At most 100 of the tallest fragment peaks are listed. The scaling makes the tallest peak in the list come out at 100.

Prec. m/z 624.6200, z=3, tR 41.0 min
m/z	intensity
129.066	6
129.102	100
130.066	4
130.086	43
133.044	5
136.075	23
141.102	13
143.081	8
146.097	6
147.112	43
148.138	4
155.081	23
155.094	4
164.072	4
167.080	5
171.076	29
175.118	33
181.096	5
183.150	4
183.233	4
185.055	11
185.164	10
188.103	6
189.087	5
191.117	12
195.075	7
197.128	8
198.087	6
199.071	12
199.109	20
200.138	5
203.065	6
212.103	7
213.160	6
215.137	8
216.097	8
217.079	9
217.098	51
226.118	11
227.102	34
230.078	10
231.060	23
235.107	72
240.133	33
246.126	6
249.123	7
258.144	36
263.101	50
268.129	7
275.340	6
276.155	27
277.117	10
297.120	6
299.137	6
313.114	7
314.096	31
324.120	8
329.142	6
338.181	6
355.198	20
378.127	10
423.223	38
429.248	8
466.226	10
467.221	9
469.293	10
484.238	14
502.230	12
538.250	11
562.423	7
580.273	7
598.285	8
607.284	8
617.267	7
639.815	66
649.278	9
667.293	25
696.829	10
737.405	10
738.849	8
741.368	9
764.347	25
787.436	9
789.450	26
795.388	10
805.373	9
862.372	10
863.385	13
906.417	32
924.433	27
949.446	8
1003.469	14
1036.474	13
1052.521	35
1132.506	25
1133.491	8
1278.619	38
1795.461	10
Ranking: {"FDDTNPEKEKEDFEK picked at isotope +1": "probable, 90%"}
Theoretical neutral mass: 1869.8269 Da
Matched intensity: 46%
Cleavages seen: 12 of 14
Protein match: Bifunctional glutamate/proline--tRNA ligase (EPRS1, P07814)
Location: 236-250
Precursor neutral mass: 1870.838 Da (M+1 peak)
Assignments: 129.102 -> y1-H2O, 130.066 -> y2-NH3^2, 130.086 -> y1-NH3, 147.112 -> y1, 235.107 -> a2, 258.144 -> y2-H2O, 263.101 -> b2, 276.155 -> y2, 355.198 -> PEK internal, 378.127 -> b3, 423.223 -> y3, 484.238 -> PEKE internal, 538.250 -> y4, 639.815 -> y10^2, 649.278 -> y5-H2O, 667.293 -> y5, 696.829 -> y11^2, 738.849 -> y12-NH3^2, 795.388 -> y6, 906.417 -> y7-H2O, 924.433 -> y7, 1052.521 -> y8, 1278.619 -> y10

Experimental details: The material is from Homo sapiens. The sample: material: colon mucosa biopsy (sigmoid); clinical group: healthy control; method: nanoLC C18, Q Exactive Plus, positive DDA, label-free. Enzyme: trypsin. Note that fragmentation was by HCD.